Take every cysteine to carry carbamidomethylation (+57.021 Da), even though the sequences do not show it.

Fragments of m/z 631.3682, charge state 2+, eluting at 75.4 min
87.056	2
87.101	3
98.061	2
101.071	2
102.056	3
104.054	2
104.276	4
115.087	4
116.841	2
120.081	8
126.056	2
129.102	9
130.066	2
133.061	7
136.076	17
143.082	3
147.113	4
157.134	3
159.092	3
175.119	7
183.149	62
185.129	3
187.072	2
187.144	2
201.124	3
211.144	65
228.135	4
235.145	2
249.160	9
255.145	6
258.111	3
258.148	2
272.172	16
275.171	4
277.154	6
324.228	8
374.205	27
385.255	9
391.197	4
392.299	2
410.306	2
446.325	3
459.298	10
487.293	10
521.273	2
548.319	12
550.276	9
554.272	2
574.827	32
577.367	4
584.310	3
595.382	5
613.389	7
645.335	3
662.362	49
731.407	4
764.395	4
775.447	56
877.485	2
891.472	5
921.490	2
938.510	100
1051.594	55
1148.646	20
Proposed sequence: IPLYINYLPR
ID confidence: 99%
Formula: C62H96N14O14 | Mass error: -0.9 ppm | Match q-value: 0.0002 | Organism: Segatella baroniae | Neutral mass: 1260.722 Da | Residues whose order the peaks leave open: none
Peak assignments: Imm-N 87.06; Imm-Y 136.08; y1 175.12; a2 183.15; b2 211.14; internal IN 228.14; internal LY-28 249.16; y2-17 255.15; y2 272.17; internal LY 277.15; b3 324.23; internal PLY 374.21; y3 385.26; internal YIN 391.20; a4 459.30; b4 487.29; y4 548.32; y9(2+) 574.83; y5-17 645.34; y5 662.36; internal PLYINY 764.40; y6 775.45; b7 877.49; y7-17 921.49; y7 938.51; y8 1051.59; y9 1148.65

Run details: Biological source: Segatella baroniae B14. Sample conditions: strain: B14; material: cells; medium: M2-B. Proteolytic enzyme: trypsin. Spectra from Q Exactive HF, fragmentation method HCD.